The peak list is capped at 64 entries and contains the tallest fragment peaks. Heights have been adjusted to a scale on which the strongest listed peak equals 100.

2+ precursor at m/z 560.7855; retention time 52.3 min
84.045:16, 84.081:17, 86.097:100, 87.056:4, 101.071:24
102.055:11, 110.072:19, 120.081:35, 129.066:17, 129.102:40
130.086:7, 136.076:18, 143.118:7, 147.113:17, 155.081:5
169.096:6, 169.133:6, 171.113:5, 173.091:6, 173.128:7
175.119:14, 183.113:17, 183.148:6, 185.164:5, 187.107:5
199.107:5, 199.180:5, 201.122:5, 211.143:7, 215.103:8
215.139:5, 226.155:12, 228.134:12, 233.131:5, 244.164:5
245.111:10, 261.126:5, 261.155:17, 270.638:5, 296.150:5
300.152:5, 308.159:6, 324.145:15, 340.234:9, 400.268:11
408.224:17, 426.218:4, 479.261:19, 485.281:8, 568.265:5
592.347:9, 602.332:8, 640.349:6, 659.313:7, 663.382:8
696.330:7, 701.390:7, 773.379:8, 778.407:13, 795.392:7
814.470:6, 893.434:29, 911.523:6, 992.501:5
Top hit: GAVDDAIAFGGK, probability 0.99
Monoisotopic mass: 1119.5560 Da | Precursor mass error: +0.4 ppm | Matched intensity: 55% | Bond coverage: 9 of 11 | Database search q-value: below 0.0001 | Residues whose order the peaks leave open: G1-A2
Peaks accounted for:
84.045:16 [unknown], 84.081:17 [K-NH3 immonium], 86.097:100 [L/I immonium], 87.056:4 [unknown], 101.071:24 [a2]
102.055:11 [unknown], 110.072:19 [unknown], 120.081:35 [F immonium], 129.066:17 [b2], 129.102:40 [y1-H2O]
130.086:7 [y1-NH3], 136.076:18 [unknown], 143.118:7 [internal AV-CO], 147.113:17 [y1], 155.081:5 [unknown]
169.096:6 [unknown], 169.133:6 [unknown], 171.113:5 [internal AV], 173.091:6 [unknown], 173.128:7 [unknown]
175.119:14 [unknown], 183.113:17 [unknown], 183.148:6 [unknown], 185.164:5 [unknown], 187.107:5 [y2-NH3]
199.107:5 [unknown], 199.180:5 [unknown], 201.122:5 [unknown], 211.143:7 [unknown], 215.103:8 [internal VD]
215.139:5 [unknown], 226.155:12 [unknown], 228.134:12 [b3], 233.131:5 [unknown], 244.164:5 [unknown]
245.111:10 [unknown], 261.126:5 [unknown], 261.155:17 [y3], 270.638:5 [unknown], 296.150:5 [unknown]
300.152:5 [unknown], 308.159:6 [unknown], 324.145:15 [unknown], 340.234:9 [unknown], 400.268:11 [unknown]
408.224:17 [y4], 426.218:4 [unknown], 479.261:19 [y5], 485.281:8 [unknown], 568.265:5 [unknown]
592.347:9 [y6], 602.332:8 [unknown], 640.349:6 [unknown], 659.313:7 [unknown], 663.382:8 [y7]
696.330:7 [unknown], 701.390:7 [unknown], 773.379:8 [unknown], 778.407:13 [y8], 795.392:7 [unknown]
814.470:6 [unknown], 893.434:29 [y9], 911.523:6 [unknown], 992.501:5 [y10]

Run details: Sampled organism(s): Homo sapiens. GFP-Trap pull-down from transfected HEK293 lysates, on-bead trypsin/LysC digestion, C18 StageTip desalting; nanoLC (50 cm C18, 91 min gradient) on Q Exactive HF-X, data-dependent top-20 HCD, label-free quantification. Conditions of this sample: strain: HEK293; material: cell lysate; extract: GFP-Trap affinity pull-down. Protease used: trypsin. Fragmentation: HCD; instrument: Q Exactive HF-X.